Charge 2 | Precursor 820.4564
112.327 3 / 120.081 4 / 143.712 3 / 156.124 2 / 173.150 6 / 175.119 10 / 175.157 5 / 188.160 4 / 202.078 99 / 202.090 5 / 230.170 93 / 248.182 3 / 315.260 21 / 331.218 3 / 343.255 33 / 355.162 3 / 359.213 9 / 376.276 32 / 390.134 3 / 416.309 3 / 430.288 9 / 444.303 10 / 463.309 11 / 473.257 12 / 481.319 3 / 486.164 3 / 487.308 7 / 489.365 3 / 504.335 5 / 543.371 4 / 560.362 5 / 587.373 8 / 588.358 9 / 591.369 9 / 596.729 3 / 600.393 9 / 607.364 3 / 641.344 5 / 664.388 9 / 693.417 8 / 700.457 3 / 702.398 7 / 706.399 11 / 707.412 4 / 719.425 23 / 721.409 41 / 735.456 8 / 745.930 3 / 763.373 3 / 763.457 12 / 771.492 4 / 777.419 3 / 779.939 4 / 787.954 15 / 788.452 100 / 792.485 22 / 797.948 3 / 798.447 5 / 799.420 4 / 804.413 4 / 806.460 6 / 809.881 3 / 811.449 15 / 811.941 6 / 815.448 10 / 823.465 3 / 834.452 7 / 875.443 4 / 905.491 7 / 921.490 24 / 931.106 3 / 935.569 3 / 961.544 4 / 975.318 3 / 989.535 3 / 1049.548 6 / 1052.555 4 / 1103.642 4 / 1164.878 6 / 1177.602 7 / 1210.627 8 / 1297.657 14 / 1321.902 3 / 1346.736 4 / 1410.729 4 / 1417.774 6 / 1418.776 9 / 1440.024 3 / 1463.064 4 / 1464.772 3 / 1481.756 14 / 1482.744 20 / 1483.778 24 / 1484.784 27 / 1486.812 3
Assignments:
376.276 y1
463.309 y2
591.369 y3
719.425 y4
834.452 y5
905.491 y6
1052.555 y7
1210.627 y9
1297.657 y10
343.255 b1
430.288 b2
487.308 b3
588.358 b4
806.460 b6
921.490 b7
1049.548 b8
1177.602 b9
702.398 y4-NH3
788.452 b6-H2O
315.260 a1
560.362 a4
811.449 prec-H2O++
811.941 prec-NH3++
120.081 imm F
230.170 intact tag
Ranking:
- [TMT6plex]-LSGTFADQQSK[TMT6plex] (prob. 99%)
Modified residues: a TMT 6/10/11-plex tag on the N-terminus and a TMT 6/10/11-plex tag on K11
Formula: C66[13C]8H120N16[15N]2O23
Intensity explained: 45%
Backbone bonds with an ion: 10 of 10
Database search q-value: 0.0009

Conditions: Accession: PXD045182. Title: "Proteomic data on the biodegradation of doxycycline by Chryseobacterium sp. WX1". Biological source: Chryseobacterium sp. P567. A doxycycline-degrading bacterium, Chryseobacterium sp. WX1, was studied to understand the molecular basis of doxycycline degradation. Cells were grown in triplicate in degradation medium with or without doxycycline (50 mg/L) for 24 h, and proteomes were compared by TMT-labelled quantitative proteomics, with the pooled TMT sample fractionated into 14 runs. Conditions of this sample: strain: WX1; material: cells; time: 24 h; medium: doxycycline degradation medium. enzyme=trypsin. Instrument: Orbitrap Exploris 480, HCD.